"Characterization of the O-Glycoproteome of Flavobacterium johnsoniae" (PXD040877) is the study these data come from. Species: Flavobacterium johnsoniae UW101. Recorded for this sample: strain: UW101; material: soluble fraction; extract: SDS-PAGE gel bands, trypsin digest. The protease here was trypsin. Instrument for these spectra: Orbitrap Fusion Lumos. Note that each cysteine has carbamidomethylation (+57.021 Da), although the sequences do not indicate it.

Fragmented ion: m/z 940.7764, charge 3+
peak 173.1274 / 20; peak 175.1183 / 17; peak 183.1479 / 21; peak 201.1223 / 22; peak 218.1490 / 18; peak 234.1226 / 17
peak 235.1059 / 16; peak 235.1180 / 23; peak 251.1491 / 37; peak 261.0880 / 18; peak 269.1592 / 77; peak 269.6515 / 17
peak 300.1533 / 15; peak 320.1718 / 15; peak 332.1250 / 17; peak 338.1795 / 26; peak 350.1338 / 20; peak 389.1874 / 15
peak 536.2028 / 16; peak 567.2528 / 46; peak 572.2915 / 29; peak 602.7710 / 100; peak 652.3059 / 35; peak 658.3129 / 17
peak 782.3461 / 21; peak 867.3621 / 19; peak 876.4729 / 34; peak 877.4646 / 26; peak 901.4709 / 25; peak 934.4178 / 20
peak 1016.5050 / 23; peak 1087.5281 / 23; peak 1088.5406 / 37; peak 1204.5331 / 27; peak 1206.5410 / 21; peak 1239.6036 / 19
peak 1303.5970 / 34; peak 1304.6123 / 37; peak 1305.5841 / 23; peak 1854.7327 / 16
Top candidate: SIHPHPTM(ox)SEAVMEAVADAYGEVIHL (prob. 0.90)
Modifications: oxidation on M8; Monoisotopic mass: 2819.3259 Da; Precursor mass error: -6.5 ppm; Share of listed intensity explained: 65%; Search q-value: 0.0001; Source protein: Dihydrolipoyl dehydrogenase (Fjoh_4676, A5FAU2); Position in protein: 437-462; Protein's organism: Flavobacterium johnsoniae
Fragment assignments:
  173.1274 a2
  201.1223 b2
  235.1059 AY internal
  235.1180 HP internal
  251.1491 y2-H2O
  261.0880 ME internal
  269.1592 y2
  300.1533 EAV internal
  320.1718 b3-H2O
  332.1250 MEA internal
  338.1795 b3
  350.1338 DAY internal
  567.2528 b10^2+
  572.2915 b5
  602.7710 b11^2+
  652.3059 b12^2+
  782.3461 b14^2+
  901.4709 y8
  1016.5050 y9
  1087.5281 y10
  1204.5331 b11
  1239.6036 b12-CH4SO
  1303.5970 b12